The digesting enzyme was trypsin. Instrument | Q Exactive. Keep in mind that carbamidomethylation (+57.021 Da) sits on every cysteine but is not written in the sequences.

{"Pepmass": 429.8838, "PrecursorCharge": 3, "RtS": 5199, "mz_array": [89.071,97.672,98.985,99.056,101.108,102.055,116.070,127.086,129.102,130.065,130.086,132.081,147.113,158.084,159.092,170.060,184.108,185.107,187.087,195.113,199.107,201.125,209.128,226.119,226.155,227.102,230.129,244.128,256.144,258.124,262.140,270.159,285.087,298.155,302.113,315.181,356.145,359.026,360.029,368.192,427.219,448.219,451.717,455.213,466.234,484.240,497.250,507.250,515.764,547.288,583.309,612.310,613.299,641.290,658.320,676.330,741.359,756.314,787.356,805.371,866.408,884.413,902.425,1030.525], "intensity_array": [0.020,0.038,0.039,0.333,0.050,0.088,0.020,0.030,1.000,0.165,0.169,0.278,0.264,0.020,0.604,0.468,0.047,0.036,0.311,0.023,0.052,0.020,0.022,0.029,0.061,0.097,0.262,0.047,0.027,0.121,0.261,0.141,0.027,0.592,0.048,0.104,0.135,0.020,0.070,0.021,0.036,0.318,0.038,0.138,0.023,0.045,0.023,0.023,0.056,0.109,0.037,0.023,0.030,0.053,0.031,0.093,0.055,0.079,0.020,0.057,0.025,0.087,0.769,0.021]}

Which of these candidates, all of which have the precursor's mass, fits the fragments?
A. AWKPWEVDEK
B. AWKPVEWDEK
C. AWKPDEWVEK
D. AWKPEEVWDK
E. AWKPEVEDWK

Choice D (AWKPEEVWDK).

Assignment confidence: secure
Ion assignments: 101.108 imm K, 102.055 imm E, 129.102 y1-H2O, 130.086 y1-NH3, 147.113 y1, 159.092 imm W, 199.107 int(PE-CO), 226.155 int(KP), 227.102 int(PE), 230.129 a2, 244.128 y2-H2O, 258.124 b2, 262.140 y2, 302.113 int(WD), 315.181 int(WK), 356.145 int(PEE), 448.219 y3, 451.717 y7 2+, 455.213 int(PEEV), 484.240 int(KPEE), 507.250 y8-NH3 2+, 515.764 y8 2+, 547.288 y4, 612.310 b5, 641.290 int(PEEVW), 658.320 y5-H2O, 676.330 y5, 741.359 b6, 787.356 y6-H2O, 805.371 y6, 884.413 y7-H2O, 902.425 y7, 1030.525 y8